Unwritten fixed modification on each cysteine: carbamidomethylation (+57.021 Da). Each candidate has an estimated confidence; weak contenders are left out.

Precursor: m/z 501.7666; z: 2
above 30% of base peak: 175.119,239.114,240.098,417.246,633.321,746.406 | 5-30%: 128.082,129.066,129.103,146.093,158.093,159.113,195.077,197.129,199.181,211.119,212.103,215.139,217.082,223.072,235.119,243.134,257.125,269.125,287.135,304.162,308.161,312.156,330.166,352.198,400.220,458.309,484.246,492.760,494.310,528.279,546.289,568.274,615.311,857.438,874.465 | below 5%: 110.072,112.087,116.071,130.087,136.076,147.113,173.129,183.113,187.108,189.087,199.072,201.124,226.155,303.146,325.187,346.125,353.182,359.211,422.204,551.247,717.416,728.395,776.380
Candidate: QQISELER
Match confidence: 99%
Calculated mass: 1001.5142 Da; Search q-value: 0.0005; Protein match: Unconventional myosin-Va (Myo5c, E9Q1F5); Protein positions: 1216-1223; Measured neutral mass: 1001.519 Da
Explained peaks:
| m/z | ion |
|---|---|
| 112.087 | immonium R-NH3 |
| 158.093 | y1-NH3 |
| 173.129 | internal-IS-CO |
| 175.119 | y1 |
| 183.113 | internal-IS-H2O |
| 189.087 | internal-SE-CO |
| 199.072 | internal-SE-H2O |
| 201.124 | internal-IS |
| 215.139 | internal-EL-CO |
| 217.082 | internal-SE |
| 239.114 | b2-H2O |
| 240.098 | b2-NH3 |
| 243.134 | internal-EL |
| 257.125 | b2 |
| 287.135 | y2-NH3 |
| 304.162 | y2 |
| 308.161 | y5-H2O++ |
| 312.156 | internal-ISE-H2O |
| 330.166 | internal-ISE |
| 352.198 | b3-H2O |
| 353.182 | b3-NH3 |
| 400.220 | y3-NH3 |
| 417.246 | y3 |
| 492.760 | p-H2O++ |
| 528.279 | y4-H2O |
| 546.289 | y4 |
| 568.274 | b5-H2O |
| 615.311 | y5-H2O |
| 633.321 | y5 |
| 728.395 | y6-H2O |
| 746.406 | y6 |
| 857.438 | y7-NH3 |
| 874.465 | y7 |

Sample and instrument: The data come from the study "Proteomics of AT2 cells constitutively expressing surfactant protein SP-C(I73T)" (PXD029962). The analysed material came from Mus musculus. Sample conditions: strain: C57BL/6J; material: isolated lung alveolar type 2 cells; genotype: Sftpc I73T knock-in (I73T/CreERT). Proteins were digested with trypsin. Spectra from Q Exactive HF, fragmentation method HCD.